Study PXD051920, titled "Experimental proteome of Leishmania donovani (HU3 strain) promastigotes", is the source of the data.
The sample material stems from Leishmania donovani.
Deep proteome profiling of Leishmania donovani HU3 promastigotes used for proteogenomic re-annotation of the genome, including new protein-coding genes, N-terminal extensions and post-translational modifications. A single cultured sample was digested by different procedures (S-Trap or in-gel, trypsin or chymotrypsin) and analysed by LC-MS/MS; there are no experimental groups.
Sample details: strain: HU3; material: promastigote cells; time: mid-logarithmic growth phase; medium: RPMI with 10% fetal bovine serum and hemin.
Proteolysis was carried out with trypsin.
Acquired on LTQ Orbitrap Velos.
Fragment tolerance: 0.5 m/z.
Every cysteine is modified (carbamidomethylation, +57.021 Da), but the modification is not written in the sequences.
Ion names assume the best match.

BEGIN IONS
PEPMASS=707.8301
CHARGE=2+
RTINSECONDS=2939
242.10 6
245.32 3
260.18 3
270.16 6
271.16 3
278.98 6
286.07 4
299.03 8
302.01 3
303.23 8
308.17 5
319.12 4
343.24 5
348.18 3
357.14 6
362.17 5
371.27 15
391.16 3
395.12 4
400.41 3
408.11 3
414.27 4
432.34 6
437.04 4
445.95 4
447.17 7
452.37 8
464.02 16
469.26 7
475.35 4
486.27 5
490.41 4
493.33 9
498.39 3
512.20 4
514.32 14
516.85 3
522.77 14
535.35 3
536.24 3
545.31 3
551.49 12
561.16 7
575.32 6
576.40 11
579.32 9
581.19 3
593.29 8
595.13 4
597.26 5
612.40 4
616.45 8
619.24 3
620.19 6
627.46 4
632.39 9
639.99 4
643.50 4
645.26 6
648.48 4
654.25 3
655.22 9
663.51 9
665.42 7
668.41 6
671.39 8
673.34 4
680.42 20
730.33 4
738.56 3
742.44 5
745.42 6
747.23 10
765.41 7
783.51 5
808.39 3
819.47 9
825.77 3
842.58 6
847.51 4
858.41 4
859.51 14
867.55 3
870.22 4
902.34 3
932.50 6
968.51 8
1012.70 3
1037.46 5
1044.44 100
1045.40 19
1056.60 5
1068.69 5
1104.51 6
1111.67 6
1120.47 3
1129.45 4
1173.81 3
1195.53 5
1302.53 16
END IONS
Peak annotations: {"303.23": "y2 +QR", "432.34": "y3 +E", "632.39": "y5 +EA", "747.23": "y6 +D", "1044.44": "y9 +PEA", "522.77": "y9++", "242.10": "b3 +LAG", "371.27": "b4 +E", "597.26": "b6 +PE", "668.41": "b7 +A", "783.51": "b8 +D", "414.27": "y3-H2O", "486.27": "y4-NH3", "730.33": "y6-NH3", "579.32": "b6-H2O", "765.41": "b8-H2O", "343.24": "a4", "1045.40": "y9 M+1"}
Rank 1: LAGEPEADEAEQR (0.99)
Mods: none; Formula: C57H91N17O25; Share of listed intensity explained: 34%; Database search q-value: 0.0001; Residues whose order the peaks leave open: L1-G3, P5-E6, E9-A10, Q12-R13